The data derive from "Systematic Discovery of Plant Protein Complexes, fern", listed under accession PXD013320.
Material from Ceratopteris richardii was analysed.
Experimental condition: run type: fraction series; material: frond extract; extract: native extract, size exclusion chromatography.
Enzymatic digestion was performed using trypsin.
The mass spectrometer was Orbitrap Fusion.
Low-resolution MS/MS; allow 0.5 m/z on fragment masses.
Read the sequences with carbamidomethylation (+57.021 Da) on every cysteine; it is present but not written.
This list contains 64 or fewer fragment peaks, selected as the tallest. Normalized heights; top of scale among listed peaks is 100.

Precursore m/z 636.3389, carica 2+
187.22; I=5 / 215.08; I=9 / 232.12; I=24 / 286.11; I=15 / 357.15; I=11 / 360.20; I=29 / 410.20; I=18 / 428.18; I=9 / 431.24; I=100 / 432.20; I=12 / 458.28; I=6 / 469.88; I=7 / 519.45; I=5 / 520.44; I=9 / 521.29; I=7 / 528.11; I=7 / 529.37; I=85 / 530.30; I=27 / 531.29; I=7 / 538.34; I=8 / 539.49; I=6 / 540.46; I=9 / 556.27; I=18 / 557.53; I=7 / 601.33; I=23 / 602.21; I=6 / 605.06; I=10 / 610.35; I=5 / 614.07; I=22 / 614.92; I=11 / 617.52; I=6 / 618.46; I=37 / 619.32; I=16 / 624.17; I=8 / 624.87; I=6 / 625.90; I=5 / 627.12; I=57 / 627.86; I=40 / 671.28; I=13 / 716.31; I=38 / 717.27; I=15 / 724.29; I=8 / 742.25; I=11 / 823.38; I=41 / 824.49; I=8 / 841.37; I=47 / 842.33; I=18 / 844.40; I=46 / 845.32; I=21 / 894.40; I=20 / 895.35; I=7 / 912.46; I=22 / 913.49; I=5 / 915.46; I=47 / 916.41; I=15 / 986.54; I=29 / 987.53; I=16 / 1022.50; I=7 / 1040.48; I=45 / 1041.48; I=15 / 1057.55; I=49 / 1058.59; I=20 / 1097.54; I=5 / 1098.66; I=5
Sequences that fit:
1. TIAAAQDAVAQGR 0.99
Molecular formula: C52H90N18O19; Monoisotopic mass: 1270.6630 Da; Mass error: +0.2 ppm; Bonds covered: 11 of 12; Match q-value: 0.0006; Source protein: Inosine-5'-monophosphate dehydrogenase (KP509_29G073900, A0A8T2RA39); Protein positions: 465-477
Fragment ions: 187.22: a2 | 215.08: b2 | 232.12: y2 | 286.11: b3 | 357.15: b4 | 360.20: y3 | 410.20: b5-H2O | 428.18: b5 | 431.24: y4 | 432.20: y4 isotope | 458.28: y9^2+ | 520.44: y11-H2O^2+ | 529.37: y11^2+ | 530.30: y5 | 531.29: y5 isotope | 538.34: b6-H2O | 556.27: b6 | 601.33: y6 | 602.21: y6 isotope | 627.12: precursor-H2O^2+ | 671.28: b7 | 716.31: y7 | 717.27: y7 isotope | 724.29: b8-H2O | 742.25: b8 | 823.38: b9-H2O | 824.49: b9-H2O isotope | 841.37: b9 | 842.33: b9 isotope | 844.40: y8 | 845.32: y8 isotope | 894.40: b10-H2O | 912.46: b10 | 913.49: b10 isotope | 915.46: y9 | 916.41: y9 isotope | 986.54: y10 | 987.53: y10 isotope | 1022.50: b11-H2O | 1040.48: b11 | 1041.48: b11 isotope | 1057.55: y11 | 1058.59: y11 isotope | 1097.54: b12